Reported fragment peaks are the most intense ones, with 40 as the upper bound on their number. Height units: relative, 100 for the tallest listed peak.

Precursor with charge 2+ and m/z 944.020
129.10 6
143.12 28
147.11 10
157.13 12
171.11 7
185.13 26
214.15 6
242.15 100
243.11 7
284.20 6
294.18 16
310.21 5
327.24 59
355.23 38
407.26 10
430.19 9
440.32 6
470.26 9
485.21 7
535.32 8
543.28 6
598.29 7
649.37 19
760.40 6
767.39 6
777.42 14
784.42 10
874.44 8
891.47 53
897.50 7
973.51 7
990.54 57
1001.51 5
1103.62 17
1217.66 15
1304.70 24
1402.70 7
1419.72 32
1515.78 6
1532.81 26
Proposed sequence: IAGILDSNIVNQNQLFK
Confidence: confident
Chemical formula: C84H139N23O26; Explained intensity: 95%; Cleavages seen: 15 of 16; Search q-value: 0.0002
Fragment ions:
129.10  y1-H2O
143.12  internal GI-CO
147.11  y1
157.13  a2
171.11  internal GI
185.13  b2
214.15  a3
242.15  b3
243.11  internal NQ
284.20  internal GIL
294.18  y2
327.24  a4
355.23  b4
407.26  y3
430.19  internal LDSN
485.21  internal NQNQ
535.32  y4
649.37  y5
760.40  y6-NH3
767.39  b8-NH3
777.42  y6
784.42  b8
874.44  y7-NH3
891.47  y7
897.50  b9
973.51  y8-NH3
990.54  y8
1103.62  y9
1217.66  y10
1304.70  y11
1402.70  y12-NH3
1419.72  y12
1515.78  y13-NH3
1532.81  y13

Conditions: Peptides were produced with trypsin as the protease. Instrument: Orbitrap Exploris 480 (fragmentation by HCD).